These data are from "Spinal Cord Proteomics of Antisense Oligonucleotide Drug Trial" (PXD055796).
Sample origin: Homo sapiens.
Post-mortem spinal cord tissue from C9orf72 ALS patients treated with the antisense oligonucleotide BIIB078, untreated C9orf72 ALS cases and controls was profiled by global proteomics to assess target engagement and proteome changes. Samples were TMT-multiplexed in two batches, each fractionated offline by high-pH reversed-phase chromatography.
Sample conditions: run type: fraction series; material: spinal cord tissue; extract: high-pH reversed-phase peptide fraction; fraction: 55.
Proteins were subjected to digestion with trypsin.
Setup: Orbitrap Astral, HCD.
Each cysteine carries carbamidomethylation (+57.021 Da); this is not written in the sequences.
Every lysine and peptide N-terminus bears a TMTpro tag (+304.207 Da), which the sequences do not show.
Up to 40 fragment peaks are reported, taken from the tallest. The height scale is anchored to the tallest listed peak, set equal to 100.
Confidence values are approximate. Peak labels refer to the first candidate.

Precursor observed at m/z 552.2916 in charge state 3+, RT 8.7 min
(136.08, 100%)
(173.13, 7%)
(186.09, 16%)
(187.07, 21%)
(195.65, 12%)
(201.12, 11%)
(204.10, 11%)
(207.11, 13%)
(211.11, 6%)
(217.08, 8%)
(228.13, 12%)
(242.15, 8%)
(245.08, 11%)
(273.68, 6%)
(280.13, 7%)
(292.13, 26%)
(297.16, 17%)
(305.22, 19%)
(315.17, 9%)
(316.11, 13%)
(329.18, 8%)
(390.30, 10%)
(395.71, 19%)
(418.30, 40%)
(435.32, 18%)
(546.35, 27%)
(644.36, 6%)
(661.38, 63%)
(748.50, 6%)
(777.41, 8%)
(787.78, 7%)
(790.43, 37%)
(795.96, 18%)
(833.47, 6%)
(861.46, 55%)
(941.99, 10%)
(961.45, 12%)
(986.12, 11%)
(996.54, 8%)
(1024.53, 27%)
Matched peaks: y2 204.10, b1 418.30, b2 546.35, b3 661.38, b4 790.43, b5 861.46, b6 1024.53, y2-H2O 186.09, y2-NH3 187.07, b3-NH3 644.36, a1 390.30, a5 833.47, a6 996.54, internal-SL-CO 173.13, internal-SL 201.12, internal-DE-CO 217.08, internal-QV 228.13, internal-LQ 242.15, internal-DE 245.08, internal-YQ 292.13, internal-QVS 315.17, internal-DEA 316.11, internal-SLQ 329.18, imm(Y) 136.08, cleaved tag 305.22
Ranking:
1. LQDEAYQVSLQG	0.99
Modified residues: only the fixed ones
Calculated monoisotopic mass: 1653.8535 Da
Mass error: -0.3 ppm
Matched intensity: 77%
Bond coverage: 7 of 11
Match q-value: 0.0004
Protein match: Dystrobrevin alpha (DTNA, Q9Y4J8)
Protein positions: 732-743
Order not fixed by the main ion series: Q7-L10, Q11-G12